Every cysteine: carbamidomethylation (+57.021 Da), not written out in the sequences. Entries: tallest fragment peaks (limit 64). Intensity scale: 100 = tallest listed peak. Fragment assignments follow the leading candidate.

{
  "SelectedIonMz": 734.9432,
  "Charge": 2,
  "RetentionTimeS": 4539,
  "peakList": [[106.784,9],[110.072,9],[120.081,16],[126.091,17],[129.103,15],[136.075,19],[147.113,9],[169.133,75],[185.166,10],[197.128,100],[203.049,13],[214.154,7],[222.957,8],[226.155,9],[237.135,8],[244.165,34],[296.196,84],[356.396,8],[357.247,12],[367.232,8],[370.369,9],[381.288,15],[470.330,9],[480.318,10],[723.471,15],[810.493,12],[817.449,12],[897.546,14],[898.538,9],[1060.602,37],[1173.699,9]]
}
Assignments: 129.103 y1-H2O, 136.075 immonium Y, 147.113 y1, 169.133 a2, 197.128 b2, 226.155 y2-H2O, 244.165 y2, 296.196 b3, 357.247 y3, 367.232 PGVI internal, 470.330 y4, 480.318 PGVIL internal, 723.471 y7, 810.493 y8, 897.546 y9, 1060.602 y10, 1173.699 y11
Peptide: PVVIYSSPGVILPK, probability 99%
Theoretical neutral mass: 1467.8701 Da
Explained intensity: 76%
Cleavages seen: 10 of 13
Protein: Carnitine O-acetyltransferase (Crat, P47934)
Location: 113-126
Taxon: Mus musculus
Residues the ladder does not order: P1-V2, P8-V10

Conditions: The biological material was derived from Mus musculus. Sample conditions: strain: 3T3-L1; material: differentiating adipocyte cells; extract: acetyl-lysine peptide immunoaffinity enrichment. The peptides come from proteins digested with trypsin. Which instrument? Q Exactive HF.